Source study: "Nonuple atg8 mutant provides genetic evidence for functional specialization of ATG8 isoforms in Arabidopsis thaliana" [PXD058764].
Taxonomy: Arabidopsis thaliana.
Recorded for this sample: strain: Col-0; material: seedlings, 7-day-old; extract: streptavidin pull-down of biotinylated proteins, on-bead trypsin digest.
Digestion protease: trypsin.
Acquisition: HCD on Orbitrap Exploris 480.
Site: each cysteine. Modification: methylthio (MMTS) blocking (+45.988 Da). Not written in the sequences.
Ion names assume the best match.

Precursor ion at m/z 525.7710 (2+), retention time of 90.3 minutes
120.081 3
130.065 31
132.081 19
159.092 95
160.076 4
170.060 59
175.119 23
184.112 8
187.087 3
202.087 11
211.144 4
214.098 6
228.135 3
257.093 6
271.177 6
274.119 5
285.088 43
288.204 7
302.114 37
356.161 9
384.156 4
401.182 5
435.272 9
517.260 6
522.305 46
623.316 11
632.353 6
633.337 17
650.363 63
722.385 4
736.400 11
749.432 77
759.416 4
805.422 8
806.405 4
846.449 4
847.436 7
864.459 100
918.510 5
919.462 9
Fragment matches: 175.119 y1, 288.204 y2, 435.272 y3, 522.305 y4, 650.363 y5, 749.432 y6, 864.459 y7, 302.114 b2, 401.182 b3, 271.177 y2-NH3, 632.353 y5-H2O, 633.337 y5-NH3, 846.449 y7-H2O, 847.436 y7-NH3, 274.119 a2, 517.260 prec-NH3^2, 228.135 internal VQ, 120.081 F immonium, 159.092 W immonium
Peptide candidates:
1. WDVQSFIR: almost certain
Modifications: none | Precursor error: -1.9 ppm | Explained intensity: 66% | Cleavages seen: 7 of 7 | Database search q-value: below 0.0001 | Precursor neutral mass: 1049.527 Da | Order not shown by the fragments: none